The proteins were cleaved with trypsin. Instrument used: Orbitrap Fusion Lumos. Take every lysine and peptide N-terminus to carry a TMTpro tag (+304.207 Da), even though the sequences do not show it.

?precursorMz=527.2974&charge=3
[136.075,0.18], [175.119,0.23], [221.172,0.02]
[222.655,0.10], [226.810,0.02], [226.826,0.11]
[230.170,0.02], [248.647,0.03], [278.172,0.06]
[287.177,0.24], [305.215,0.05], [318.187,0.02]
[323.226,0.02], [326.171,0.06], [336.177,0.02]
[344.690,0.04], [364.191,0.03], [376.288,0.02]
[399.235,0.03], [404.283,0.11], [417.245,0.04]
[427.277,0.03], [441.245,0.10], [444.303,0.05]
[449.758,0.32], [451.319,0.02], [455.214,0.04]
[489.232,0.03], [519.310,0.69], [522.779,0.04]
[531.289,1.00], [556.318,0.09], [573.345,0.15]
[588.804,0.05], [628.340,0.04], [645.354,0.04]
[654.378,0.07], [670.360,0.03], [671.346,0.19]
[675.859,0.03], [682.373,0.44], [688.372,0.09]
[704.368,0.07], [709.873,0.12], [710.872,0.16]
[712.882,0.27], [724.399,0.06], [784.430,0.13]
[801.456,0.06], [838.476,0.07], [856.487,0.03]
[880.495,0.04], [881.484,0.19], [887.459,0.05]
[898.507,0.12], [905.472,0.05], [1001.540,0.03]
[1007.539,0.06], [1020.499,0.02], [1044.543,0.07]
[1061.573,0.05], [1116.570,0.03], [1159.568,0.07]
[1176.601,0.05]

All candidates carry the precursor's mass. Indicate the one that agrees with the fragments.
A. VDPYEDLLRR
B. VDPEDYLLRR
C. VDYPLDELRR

Best fit: C

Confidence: almost certain
Assignments:
y1 175.12
y3 444.30
y3^2 222.66
y4 573.35
y4^2 287.18
y5 688.37
y5^2 344.69
y6 801.46
y7 898.51
y7^2 449.76
y8 1061.57
y8^2 531.29
y9 1176.60
y9^2 588.80
b1 404.28
b2 519.31
b3 682.37
b6 1007.54
y3-17 427.28
y4-17 556.32
y4-18^2 278.17
y5-18 670.36
y5-17 671.35
y5-17^2 336.18
y6-17 784.43
y7-18 880.50
y7-17 881.48
y7-17^2 441.25
y8-17 1044.54
y8-17^2 522.78
y9-17 1159.57
a1 376.29
a3 654.38
internal-PLD 326.17
internal-ELR 399.24
internal-PLDE 455.21
internal-DYPL 489.23
internal-PLDELR 724.40
immonium Y 136.08
tag ion 305.22